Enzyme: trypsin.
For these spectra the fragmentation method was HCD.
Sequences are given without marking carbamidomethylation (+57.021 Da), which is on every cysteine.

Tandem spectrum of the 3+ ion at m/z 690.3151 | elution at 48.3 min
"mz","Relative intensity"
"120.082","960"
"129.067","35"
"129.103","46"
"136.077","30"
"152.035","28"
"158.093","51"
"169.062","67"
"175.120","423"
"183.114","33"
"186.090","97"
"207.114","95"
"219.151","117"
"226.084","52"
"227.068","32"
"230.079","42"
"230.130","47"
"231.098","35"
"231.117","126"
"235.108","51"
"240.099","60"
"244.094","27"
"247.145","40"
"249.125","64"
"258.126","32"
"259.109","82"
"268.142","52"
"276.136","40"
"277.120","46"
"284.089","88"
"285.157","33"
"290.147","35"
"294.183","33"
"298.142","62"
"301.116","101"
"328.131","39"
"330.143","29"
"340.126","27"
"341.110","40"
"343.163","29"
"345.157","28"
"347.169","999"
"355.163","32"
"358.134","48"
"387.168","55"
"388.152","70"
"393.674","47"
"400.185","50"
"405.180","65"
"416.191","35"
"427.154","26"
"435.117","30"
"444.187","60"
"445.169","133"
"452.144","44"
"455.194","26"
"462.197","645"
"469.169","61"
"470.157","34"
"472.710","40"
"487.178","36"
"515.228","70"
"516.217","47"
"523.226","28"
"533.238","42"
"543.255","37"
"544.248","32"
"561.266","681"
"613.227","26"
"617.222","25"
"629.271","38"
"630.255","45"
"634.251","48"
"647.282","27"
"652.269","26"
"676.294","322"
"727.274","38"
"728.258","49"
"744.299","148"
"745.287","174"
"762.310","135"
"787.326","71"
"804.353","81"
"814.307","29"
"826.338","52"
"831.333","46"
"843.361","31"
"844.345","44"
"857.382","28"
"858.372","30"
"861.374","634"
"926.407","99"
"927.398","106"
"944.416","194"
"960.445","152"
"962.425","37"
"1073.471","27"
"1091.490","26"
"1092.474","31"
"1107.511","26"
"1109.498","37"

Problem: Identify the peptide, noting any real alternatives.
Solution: QFEQNDLSFVGQDVDGDR
Probability: 99%
Also possible: none

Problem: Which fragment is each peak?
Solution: 175.12 y(1), 290.15 y(2), 347.17 y(3), 462.20 y(4), 561.27 y(5), 676.29 y(6), 804.35 y(7), 861.37 y(8), 960.45 y(9), 1107.51 y(10), 276.14 b(2), 405.18 b(3), 533.24 b(4), 647.28 b(5), 762.31 b(6), 962.43 b(8), 1109.50 b(9), 158.09 y(1)-NH3, 330.14 y(3)-NH3, 444.19 y(4)-H2O, 445.17 y(4)-NH3, 543.26 y(5)-H2O, 787.33 y(7)-NH3, 393.67 y(7)-H2O(2+), 843.36 y(8)-H2O, 844.35 y(8)-NH3, 258.13 b(2)-H2O, 259.11 b(2)-NH3, 387.17 b(3)-H2O, 388.15 b(3)-NH3, 515.23 b(4)-H2O, 516.22 b(4)-NH3, 629.27 b(5)-H2O, 630.26 b(5)-NH3, 744.30 b(6)-H2O, 745.29 b(6)-NH3, 857.38 b(7)-H2O, 858.37 b(7)-NH3, 944.42 b(8)-H2O, 1091.49 b(9)-H2O, 1092.47 b(9)-NH3, 186.09 internal GQ, 207.11 internal SF-CO, 219.15 internal FV-CO, 230.08 internal ND, 235.11 internal SF, 244.09 internal QD, 247.15 internal FV, 249.13 internal FE-CO, 277.12 internal FE, 285.16 internal VGQ, 301.12 internal GQD, 343.16 internal NDL, 400.19 internal VGQD, 487.18 internal EQND, 120.08 immonium F